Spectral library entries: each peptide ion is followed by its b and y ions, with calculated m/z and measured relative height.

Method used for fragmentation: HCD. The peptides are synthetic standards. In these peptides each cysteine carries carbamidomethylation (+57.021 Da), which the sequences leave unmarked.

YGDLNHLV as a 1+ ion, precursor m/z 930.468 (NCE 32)
231.1703 6 y2
336.1190 20 b3
368.2292 59 y3
482.2722 21 y4
563.2460 12 b5
595.3562 8 y5
700.3049 100 b6
710.3832 5 y6
813.3890 68 b7

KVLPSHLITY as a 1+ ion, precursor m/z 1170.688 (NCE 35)
228.1707 4 b2
283.1288 6 y2
341.2547 14 b3
525.3395 8 b5
646.3559 24 y5
662.3984 55 b6
733.3879 4 y6
775.4825 100 b7
830.4407 56 y7
888.5665 65 b8
943.5247 19 y8
989.6143 21 b9
1042.5931 3 y9

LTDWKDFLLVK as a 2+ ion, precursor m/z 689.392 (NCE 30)
147.1128 74 y1
215.1390 27 b2
246.1812 51 y2
330.1660 31 b3
359.2653 21 y3
431.7735 8 y7++
472.3493 8 y4
516.2453 9 b4
524.8131 66 y8++
582.3266 65 y9++
619.4178 21 y5
632.8505 100 y10++
734.4447 47 y6
759.3672 13 b6
862.5397 57 y7
906.4356 19 b7
1019.5197 49 b8
1048.6190 32 y8
1132.6038 49 b9
1163.6459 56 y9
1231.6721 14 b10
1264.6936 9 y10

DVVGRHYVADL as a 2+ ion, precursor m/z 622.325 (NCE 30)
132.1019 8 y1
215.1026 22 b2
247.1288 16 y2
314.1711 1 b3
318.1660 8 y3
332.6799 10 b6++
414.2116 71 b7++
417.2344 4 y4
463.7458 53 b8++
465.7432 3 y8++
499.2643 48 b9++
515.2775 16 y9++
527.2936 6 b5
556.7778 100 b10++
564.8116 4 y10++
580.2977 3 y5
664.3525 26 b6
717.3566 3 y6
827.4158 22 b7
926.4843 17 b8
930.4792 18 y8
997.5214 9 b9
1029.5476 19 y9
1112.5483 4 b10

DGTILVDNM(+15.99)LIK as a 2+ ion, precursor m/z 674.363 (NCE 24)
147.1128 15 y1
173.0557 1 b2
260.1969 6 y2
274.1034 45 b3
373.2809 3 y3
387.1874 29 b4
424.7310 1 y7++
481.2730 3 y8++
500.2715 24 b5
520.3163 2 y4
537.8150 9 y9++
588.3389 2 y10++
599.3399 7 b6
634.3593 10 y5
714.3668 1 b7
749.3862 57 y6
848.4546 92 y7
961.5387 100 y8
975.4452 1 b9
1074.6228 14 y9
1088.5293 3 b10
1201.6133 3 b11

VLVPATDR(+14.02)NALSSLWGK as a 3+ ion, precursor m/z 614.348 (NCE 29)
147.1128 1 y1
204.1343 5 y2
213.1598 43 b2
312.2282 6 b3
390.2136 5 y3
573.3250 1 y10++
677.3617 2 y6
681.3622 5 y12++
716.8808 6 y13++
765.4072 100 y14++
790.4457 2 y7
814.9414 22 y15++
871.4834 4 y16++